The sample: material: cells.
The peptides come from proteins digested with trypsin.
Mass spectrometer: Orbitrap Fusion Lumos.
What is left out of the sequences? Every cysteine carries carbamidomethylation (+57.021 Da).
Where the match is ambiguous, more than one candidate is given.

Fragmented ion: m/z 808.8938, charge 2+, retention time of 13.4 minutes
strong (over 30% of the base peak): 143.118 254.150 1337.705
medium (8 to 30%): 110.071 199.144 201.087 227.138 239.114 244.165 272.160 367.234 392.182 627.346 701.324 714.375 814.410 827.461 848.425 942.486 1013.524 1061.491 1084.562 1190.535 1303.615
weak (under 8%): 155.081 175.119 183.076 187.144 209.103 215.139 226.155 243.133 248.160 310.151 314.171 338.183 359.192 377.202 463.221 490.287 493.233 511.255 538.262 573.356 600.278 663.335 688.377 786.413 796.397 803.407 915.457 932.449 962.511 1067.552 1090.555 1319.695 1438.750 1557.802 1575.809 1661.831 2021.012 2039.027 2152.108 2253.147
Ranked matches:
  EAILEEEDDLWVR | 0.90
Formula: C71H109N17O26
Monoisotopic mass: 1615.7730 Da
Error: +0.0 ppm
Precursor neutral mass: 1615.773 Da
Order not shown by the fragments: E1-A2, L10-V12
Explained peaks: y1 = 175.12, b2-H2O = 183.08, b2 = 201.09, b3 = 314.17, y4 = 573.36, y5 = 688.38, y6 = 803.41, y7 = 932.45, y8 = 1061.49, y9 = 1190.54, y10 = 1303.62